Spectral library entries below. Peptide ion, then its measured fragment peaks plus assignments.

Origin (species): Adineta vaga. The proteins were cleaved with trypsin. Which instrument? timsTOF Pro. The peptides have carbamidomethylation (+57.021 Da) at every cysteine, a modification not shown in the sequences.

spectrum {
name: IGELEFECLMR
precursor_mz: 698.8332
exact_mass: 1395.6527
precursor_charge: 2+
mz;rel_int;Ion
243.135;58;internal-EL
256.134;37;
300.155;250;b3
306.158;43;y2
354.166;30;
355.166;32;
372.187;28;
385.245;48;a4
401.204;42;
411.188;30;
413.242;155;b4
419.246;67;y3
429.199;183;internal-GELE
453.209;27;
508.261;31;
514.289;37;a5
524.271;47;b5-H2O
542.277;93;b5
547.299;27;
548.273;36;
549.262;61;y8(2+)
576.268;88;
579.275;414;y4
581.276;43;
586.785;31;
605.340;36;
613.783;71;y9(2+)
614.857;33;
617.316;38;
632.285;30;
633.287;38;y10-H2O(2+)
635.066;30;
642.798;30;
644.296;34;
661.358;37;a6
669.319;42;
685.575;32;
689.350;29;b6
689.831;66;prec-H2O(2+)
690.298;47;y5-H2O
690.329;103;prec-NH3(2+)
705.306;27;
706.320;34;
708.320;420;y5
713.394;91;
714.386;47;
749.359;45;
757.434;64;
757.457;30;
758.441;76;
826.878;30;
837.378;41;y6-H2O
839.376;32;
855.387;1000;y6
921.399;37;
966.411;62;y7-H2O
968.425;38;
984.430;744;y7
1097.512;366;y8
1100.520;71;
1226.553;38;y9
1283.578;255;y10
1284.563;38;
1285.578;76;
}
Chance of being right: 99%

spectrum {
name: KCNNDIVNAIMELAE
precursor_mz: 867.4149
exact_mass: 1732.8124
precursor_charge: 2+
mz;rel_int;Ion
243.135;47;internal-EL
261.090;69;internal-ME
285.157;48;internal-VNA
332.182;62;y3
374.176;289;internal-IME
422.702;45;b7(2+)
445.212;177;internal-AIME
461.226;156;y4
479.727;213;b8(2+)
507.230;67;
515.244;606;b9(2+)
557.791;89;
558.294;169;
559.255;153;
571.786;737;b10(2+)
574.256;77;y5-H2O
592.265;239;y5
628.304;46;b11-H2O(2+)
628.793;117;b11-NH3(2+)
632.246;162;b5
637.303;460;b11(2+)
645.787;49;
652.295;68;
658.324;61;
672.332;97;
687.830;91;
688.328;155;
692.825;56;b12-H2O(2+)
693.320;245;b12-NH3(2+)
701.827;1000;b12(2+)
705.351;71;y6
717.338;47;a6
728.302;59;b6-NH3
737.349;144;
743.376;79;
744.871;54;
745.330;368;b6
747.330;80;
749.857;71;b13-NH3(2+)
750.362;78;b13-NH3(2+) isotope
758.371;253;b13(2+)
770.718;55;
771.397;107;
776.386;57;y7
777.336;57;
793.887;99;b14(2+)
794.890;119;
827.376;48;b7-NH3
844.397;537;b7
862.427;47;
890.419;232;
932.948;80;
958.451;232;b8
959.435;60;
960.450;80;
989.500;75;y9
1029.479;532;b9
1125.535;56;b10-NH3
1142.562;576;b10
1155.073;196;
1165.539;93;
1201.567;47;
1273.604;127;b11
1402.645;160;b12
}
Chance of being right: 99%

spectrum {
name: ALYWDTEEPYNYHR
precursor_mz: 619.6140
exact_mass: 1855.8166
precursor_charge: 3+
mz;rel_int;Ion
241.090;121;
263.120;77;
302.116;115;
322.155;312;
346.123;104;internal-DTE
347.689;117;
361.681;97;
382.210;91;
425.206;172;y6(2+)
465.180;133;
475.241;119;y3
481.224;194;
492.869;95;
496.176;104;
498.874;86;
504.736;80;
513.904;85;
535.507;87;
546.245;121;
548.218;106;
549.646;77;
550.205;98;
552.906;94;
579.337;106;
587.293;102;
589.283;493;y4
590.192;98;
590.272;127;
590.298;185;
600.765;104;
604.793;123;
611.050;92;
615.806;90;
633.254;108;
635.766;76;
654.281;84;
661.249;80;
662.284;168;y10(2+)
662.784;257;y10(2+) isotope
692.354;187;
694.363;154;
695.273;106;
704.390;174;
710.361;111;
746.311;93;y11-H2O(2+)
746.813;142;y11-NH3(2+)
747.349;78;
753.348;241;
755.322;222;y11(2+)
756.321;282;
798.426;79;
798.446;90;
809.384;134;
825.312;88;
833.379;175;
836.861;125;y12(2+)
849.399;1000;y6
851.401;200;
978.438;318;y7
1005.483;195;
1107.481;287;y8
1209.542;99;
1211.527;77;
1323.555;181;y10
}
Chance of being right: 99%

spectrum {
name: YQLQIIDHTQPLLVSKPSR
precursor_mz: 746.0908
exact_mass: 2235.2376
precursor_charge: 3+
mz;rel_int;Ion
275.101;156;b2-NH3
292.130;387;b2
359.207;98;y3
399.207;127;
405.214;321;b3
487.299;122;y4
499.320;124;
533.269;182;b4
536.277;97;
574.333;461;y5
620.821;119;b10(2+)
621.324;162;b10(2+) isotope
646.353;345;b5
649.384;145;
669.353;109;b11(2+)
673.403;652;y6
681.899;121;y12(2+)
682.401;130;y12(2+) isotope
686.365;245;
687.365;392;
708.370;106;
735.410;166;
736.387;383;
736.879;302;
737.369;132;
737.400;293;
737.873;288;
738.384;442;
739.365;201;
739.409;236;y13(2+)
739.734;166;
740.413;266;prec-NH3(3+)
747.846;281;
748.367;589;
748.417;246;
759.434;106;b6
760.435;127;
786.482;441;y7
795.957;394;y14(2+)
848.440;119;
852.499;434;y15(2+)
853.447;133;
853.955;231;
865.462;290;
906.439;109;
907.520;197;y16-H2O(2+)
908.508;108;
916.532;290;y16(2+)
917.024;475;
949.511;110;
963.535;98;
964.543;204;y17-NH3(2+)
973.039;148;
973.070;707;y17(2+)
973.570;1000;y17(2+) isotope
996.617;555;y9
1027.519;108;
1028.535;160;
1028.583;101;y18-NH3(2+)
1029.086;140;y18-NH3(2+) isotope
1029.525;266;
1037.105;93;y18(2+)
1124.680;157;y10
1214.632;137;
}
Chance of being right: 99%

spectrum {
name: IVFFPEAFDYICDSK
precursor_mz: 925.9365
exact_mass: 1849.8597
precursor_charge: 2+
mz;rel_int;Ion
247.144;31;internal-VF
263.102;31;internal-FD
267.149;104;internal-FF-CO
295.143;75;internal-FF
300.192;29;
315.204;92;
360.229;737;b3
367.164;35;
374.169;39;internal-FPE
392.197;34;internal-FFP
394.214;55;internal-VFF
395.190;32;
445.204;51;
457.292;50;
479.303;388;a4
507.295;312;b4
509.205;253;y4
509.290;31;
515.330;36;
521.245;33;
560.233;75;internal-PEAFD
564.282;34;
573.254;38;
592.279;48;
604.344;68;b5
622.286;172;y5
650.294;50;
660.333;35;
666.242;30;
672.793;1000;y11(2+)
674.787;35;
687.267;29;
691.355;28;
717.354;150;
723.296;62;internal-PEAFDY
726.356;48;
733.381;38;
739.342;33;
740.316;28;
746.328;499;y12(2+)
785.352;220;y6
788.358;32;
804.431;134;b7
819.413;29;
819.859;91;y13(2+)
864.399;38;
870.370;44;
873.878;35;
883.404;34;
900.378;168;y7
901.365;40;
906.829;39;
909.458;33;
916.364;94;
917.441;42;
927.855;30;
951.499;36;b8
1047.446;208;y8
1089.534;61;
1118.476;33;y9
1119.488;81;
1247.528;93;y10
1344.579;729;y11
1491.641;56;y12
}
Chance of being right: 99%